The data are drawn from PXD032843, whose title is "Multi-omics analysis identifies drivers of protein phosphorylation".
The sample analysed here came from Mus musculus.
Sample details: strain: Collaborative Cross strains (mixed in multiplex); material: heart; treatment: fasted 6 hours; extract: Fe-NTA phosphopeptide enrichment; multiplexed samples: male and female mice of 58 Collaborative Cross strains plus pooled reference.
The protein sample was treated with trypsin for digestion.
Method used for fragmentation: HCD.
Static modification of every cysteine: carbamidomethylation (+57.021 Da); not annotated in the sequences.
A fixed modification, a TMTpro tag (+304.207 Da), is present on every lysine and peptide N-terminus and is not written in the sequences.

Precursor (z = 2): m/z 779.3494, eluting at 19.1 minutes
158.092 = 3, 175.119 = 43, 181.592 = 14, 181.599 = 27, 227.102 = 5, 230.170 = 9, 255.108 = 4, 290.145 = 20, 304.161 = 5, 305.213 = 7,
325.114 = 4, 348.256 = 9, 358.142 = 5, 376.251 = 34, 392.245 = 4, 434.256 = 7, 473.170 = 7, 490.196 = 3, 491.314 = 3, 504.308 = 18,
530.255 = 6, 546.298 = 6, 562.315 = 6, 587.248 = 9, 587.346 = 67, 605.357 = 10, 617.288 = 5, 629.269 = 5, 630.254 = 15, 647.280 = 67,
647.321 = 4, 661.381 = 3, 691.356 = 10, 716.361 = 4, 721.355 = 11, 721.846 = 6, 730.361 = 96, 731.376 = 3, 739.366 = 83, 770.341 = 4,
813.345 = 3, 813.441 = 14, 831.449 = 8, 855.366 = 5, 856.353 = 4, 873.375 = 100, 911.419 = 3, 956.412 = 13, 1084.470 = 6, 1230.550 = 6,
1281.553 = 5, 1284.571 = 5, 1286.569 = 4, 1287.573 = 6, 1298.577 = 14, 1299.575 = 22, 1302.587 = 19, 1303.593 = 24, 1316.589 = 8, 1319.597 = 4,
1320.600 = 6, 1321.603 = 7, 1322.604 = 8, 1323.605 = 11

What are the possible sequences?
AQT[+79.9663]PEPMEDR
Probability: 99%

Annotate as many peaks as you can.
158.092 [y1-NH3] | 175.119 [y1] | 227.102 [internal PE] | 290.145 [y2] | 305.213 [cleaved tag] | 348.256 [a1] | 358.142 [internal EPM] | 376.251 [b1] | 473.170 [internal PMED] | 504.308 [b2] | 587.346 [b3-H3PO4] | 629.269 [y5-H2O] | 630.254 [y5-NH3] | 647.280 [y5] | 730.361 [p-H3PO4²⁺] | 770.341 [p-H2O²⁺] | 813.441 [b5-H3PO4] | 855.366 [y7-H2O] | 856.353 [y7-NH3] | 873.375 [y7] | 911.419 [b5] | 956.412 [y8-H3PO4] | 1084.470 [y9-H3PO4]

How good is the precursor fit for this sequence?
Against the calculated m/z of 779.3506, the error is -1.6 ppm.